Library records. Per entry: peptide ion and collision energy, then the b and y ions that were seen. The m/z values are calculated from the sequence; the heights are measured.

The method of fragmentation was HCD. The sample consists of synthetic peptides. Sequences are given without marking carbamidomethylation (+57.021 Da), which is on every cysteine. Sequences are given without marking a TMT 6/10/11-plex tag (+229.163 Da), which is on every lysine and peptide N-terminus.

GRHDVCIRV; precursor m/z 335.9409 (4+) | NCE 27
194.122 → 3.0 (b3^3)
222.150 → 2.0 (b2^2)
232.464 → 26.0 (b4^3)
274.155 → 1.0 (y4^2)
274.187 → 10.0 (y2)
290.679 → 8.0 (b3^2)
348.193 → 100.0 (b4^2)
387.271 → 17.0 (y3)
397.727 → 11.0 (b5^2)
408.559 → 2.0 (b8^3)
443.293 → 3.0 (b2)
477.742 → 4.0 (b6^2)
547.302 → 21.0 (y4)
646.370 → 2.0 (y5)

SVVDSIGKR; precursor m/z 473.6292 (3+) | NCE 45
175.119 → 66.0 (y1)
266.692 → 2.0 (y2^2)
295.203 → 4.0 (y3^2)
317.202 → 59.0 (b1)
351.745 → 5.0 (y4^2)
395.261 → 51.0 (y5^2)
416.271 → 78.0 (b2)
452.774 → 3.0 (y6^2)
502.309 → 4.0 (y7^2)
515.339 → 33.0 (b3)
532.377 → 5.0 (y2)
551.843 → 4.0 (y8^2)
589.398 → 6.0 (y3)
630.366 → 100.0 (b4)
702.482 → 2.0 (y4)
717.398 → 26.0 (b5)
789.514 → 11.0 (y5)
830.482 → 4.0 (b6)
887.504 → 10.0 (b7)
904.541 → 13.0 (y6)
1003.610 → 7.0 (y7)

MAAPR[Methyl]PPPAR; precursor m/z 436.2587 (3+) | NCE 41
172.108 → 14.0 (y3^2)
175.119 → 100.0 (y1)
220.634 → 8.0 (y4^2)
246.156 → 5.0 (y2)
269.161 → 15.0 (y5^2)
343.209 → 20.0 (y3)
361.211 → 21.0 (b1)
385.731 → 37.0 (b5^2)
432.248 → 59.0 (b2)
434.257 → 22.0 (b6^2)
440.262 → 45.0 (y4)
473.783 → 5.0 (y9^2)
503.285 → 60.0 (b3)
537.314 → 74.0 (y5)

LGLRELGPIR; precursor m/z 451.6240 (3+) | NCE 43
175.119 → 89.0 (y1)
193.132 → 7.0 (y3^2)
221.642 → 1.0 (y4^2)
288.203 → 6.0 (y2)
335.234 → 22.0 (b4^2)
343.254 → 19.0 (b1)
385.256 → 16.0 (y3)
399.755 → 27.0 (b5^2)
400.276 → 57.0 (b2)
420.756 → 1.0 (y7^2)
442.277 → 59.0 (y4)
456.297 → 12.0 (b6^2)
477.298 → 2.0 (y8^2)
484.808 → 100.0 (b7^2)
505.809 → 11.0 (y9^2)
513.360 → 25.0 (b3)
533.335 → 15.0 (b8^2)
555.361 → 32.0 (y5)
589.877 → 7.0 (b9^2)
684.404 → 19.0 (y6)
798.503 → 2.0 (b5)
968.609 → 4.0 (b7)

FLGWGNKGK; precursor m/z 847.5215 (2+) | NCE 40
376.276 → 21.0 (y1)
377.239 → 100.0 (b1)
433.297 → 31.0 (y2)
481.313 → 6.0 (y5^2)
490.323 → 37.0 (b2)
547.344 → 50.0 (b3)
574.353 → 5.0 (y6^2)
602.864 → 8.0 (y7^2)
631.377 → 4.0 (b7^2)
659.406 → 12.0 (y8^2)
733.423 → 12.0 (b4)
904.488 → 9.0 (b6)
961.620 → 38.0 (y5)
1147.699 → 15.0 (y6)
1204.720 → 38.0 (y7)
1261.746 → 8.0 (b7)
1317.804 → 22.0 (y8)
1318.767 → 13.0 (b8)

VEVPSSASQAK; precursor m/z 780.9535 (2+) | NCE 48
329.239 → 54.0 (b1)
376.276 → 17.0 (y1)
447.313 → 13.0 (y2)
458.281 → 100.0 (b2)
557.350 → 13.0 (b3)
575.371 → 3.0 (y3)
662.403 → 4.0 (y4)
733.441 → 1.0 (y5)
741.434 → 1.0 (b5)
820.473 → 1.0 (y6)
828.466 → 1.0 (b6)
907.505 → 1.0 (y7)
986.536 → 1.0 (b8)
1004.557 → 3.0 (y8)

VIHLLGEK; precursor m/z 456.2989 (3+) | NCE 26
290.194 → 95.0 (b3^2)
329.239 → 2.0 (b1)
338.216 → 5.0 (y4^2)
346.736 → 73.0 (b4^2)
376.276 → 12.0 (y1)
394.758 → 3.0 (y5^2)
403.279 → 19.0 (b5^2)
431.789 → 8.0 (b6^2)
442.323 → 19.0 (b2)
463.287 → 1.0 (y6^2)
496.311 → 5.0 (b7^2)
505.318 → 12.0 (y2)
562.340 → 100.0 (y3)
579.382 → 62.0 (b3)
675.424 → 60.0 (y4)
692.466 → 9.0 (b4)
788.508 → 6.0 (y5)

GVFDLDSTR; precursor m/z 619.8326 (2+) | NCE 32
175.119 → 28.6 (y1)
276.167 → 3.6 (y2)
287.192 → 10.7 (b1)
363.199 → 100.0 (y3)
386.260 → 17.9 (b2)
478.226 → 3.6 (y4)
533.328 → 10.7 (b3)
591.310 → 71.4 (y5)
648.355 → 92.9 (b4)
706.337 → 3.6 (y6)
761.440 → 10.7 (b5)
853.405 → 14.3 (y7)
876.466 → 85.7 (b6)
952.473 → 3.6 (y8)
963.498 → 10.7 (b7)
1064.546 → 10.7 (b8)